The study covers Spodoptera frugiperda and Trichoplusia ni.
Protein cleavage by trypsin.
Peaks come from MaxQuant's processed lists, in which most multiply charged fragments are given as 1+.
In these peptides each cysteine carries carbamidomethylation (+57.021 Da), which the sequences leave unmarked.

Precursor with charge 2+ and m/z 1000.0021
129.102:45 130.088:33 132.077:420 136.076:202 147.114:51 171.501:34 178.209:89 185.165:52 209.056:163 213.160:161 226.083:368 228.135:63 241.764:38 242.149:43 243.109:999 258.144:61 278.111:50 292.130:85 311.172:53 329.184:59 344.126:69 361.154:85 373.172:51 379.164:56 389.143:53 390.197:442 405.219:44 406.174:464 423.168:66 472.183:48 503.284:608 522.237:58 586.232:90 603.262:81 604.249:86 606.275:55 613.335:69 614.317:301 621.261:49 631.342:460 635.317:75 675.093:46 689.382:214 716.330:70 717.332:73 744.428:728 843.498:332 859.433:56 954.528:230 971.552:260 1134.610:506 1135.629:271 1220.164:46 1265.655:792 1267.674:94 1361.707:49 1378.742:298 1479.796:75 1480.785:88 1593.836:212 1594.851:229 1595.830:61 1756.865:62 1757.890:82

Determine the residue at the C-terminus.
It is lysine (K).

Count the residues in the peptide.
It contains 16 residues.

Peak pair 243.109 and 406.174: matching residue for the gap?
The residue matching the gap of 163.065 is tyrosine (Y), residue mass 163.063.

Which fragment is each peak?
129.10 y1-18 | 130.09 y1-17 | 136.08 imm Y | 147.11 y1 | 185.17 int VL-28 | 213.16 int VL | 226.08 b2-17 | 228.14 int QV | 242.15 int LQ | 243.11 b2 | 258.14 y2-18 | 292.13 int QY | 311.17 int NTL-18 | 329.18 int NTL | 361.15 int YNT-18 | 373.17 y3-17 | 379.16 int YNT | 389.14 b3-17 | 390.20 y3 | 406.17 b3 | 423.17 int MYQ | 503.28 y4 | 522.24 int MYQV | 603.26 b5-18 | 613.34 y5-18 | 614.32 y5-17 | 621.26 b5 | 631.34 y5 | 716.33 b6-18 | 717.33 b6-17 | 744.43 y6 | 843.50 y7 | 954.53 y8-17 | 971.55 y8 | 1134.61 y9 | 1265.66 y10 | 1361.71 y11-17 | 1378.74 y11 | 1479.80 y12 | 1593.84 y13 | 1594.85 y13+i

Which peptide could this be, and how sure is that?
1. NQYNTLMYQVLQLNEK (prob. 0.99)